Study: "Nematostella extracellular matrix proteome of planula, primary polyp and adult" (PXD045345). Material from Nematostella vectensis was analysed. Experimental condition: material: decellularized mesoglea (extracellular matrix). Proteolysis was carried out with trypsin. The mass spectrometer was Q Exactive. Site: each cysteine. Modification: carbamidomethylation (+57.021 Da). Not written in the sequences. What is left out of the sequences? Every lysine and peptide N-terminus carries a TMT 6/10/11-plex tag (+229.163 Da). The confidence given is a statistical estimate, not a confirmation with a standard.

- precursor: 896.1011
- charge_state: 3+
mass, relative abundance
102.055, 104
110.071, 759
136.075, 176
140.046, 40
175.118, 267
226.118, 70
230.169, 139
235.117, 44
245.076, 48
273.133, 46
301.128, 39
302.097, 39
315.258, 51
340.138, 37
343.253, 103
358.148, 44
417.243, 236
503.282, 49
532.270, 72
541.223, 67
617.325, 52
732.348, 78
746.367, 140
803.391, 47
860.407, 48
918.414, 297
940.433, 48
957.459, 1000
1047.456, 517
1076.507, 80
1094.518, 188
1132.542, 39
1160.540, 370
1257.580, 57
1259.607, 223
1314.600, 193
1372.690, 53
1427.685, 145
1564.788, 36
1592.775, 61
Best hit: ICNQ[Deamidated]GDELVLGYHPQAEDIER
Match probability: 0.98
Also possible: nothing close
Modifications: deamidation on Q4; Molecular formula: C112[13C]4H181N30[15N]O40S; Monoisotopic mass: 2685.2907 Da; Mass error: -3.4 ppm; Source protein: Spectrin beta chain (NEMVEDRAFT_v1g165235, A7S1C0); Location: 1525-1545; Measured neutral mass: 2685.281 Da; Order not fixed by the main ion series: A16-E17, I19-E20
Fragment annotation: 102.055 E immonium, 110.071 H immonium, 136.075 Y immonium, 175.118 y(1)+, 226.118 int. PQ, 230.169 whole tag, 235.117 int. HP, 245.076 int. DE, 273.133 int. YH-CO, 301.128 int. YH, 302.097 int. Q[Deamidated]GD, 315.258 a(1)+, 343.253 b(1)+, 358.148 int. GYH, 417.243 y(3)+, 503.282 b(2)+, 532.270 y(4)+, 541.223 int. PQAED, 617.325 b(3)+, 732.348 y(6)+, 746.367 b(4)+, 803.391 b(5)+, 860.407 y(7)+, 918.414 b(6)+, 940.433 y(8)-NH3+, 957.459 y(8)+, 1047.456 b(7)+, 1076.507 y(9)-H2O+, 1094.518 y(9)+, 1132.542 a(8)+, 1160.540 b(8)+, 1257.580 y(10)+, 1259.607 b(9)+, 1314.600 y(11)+, 1372.690 b(10)+, 1427.685 y(12)+, 1564.788 a(12)+, 1592.775 b(12)+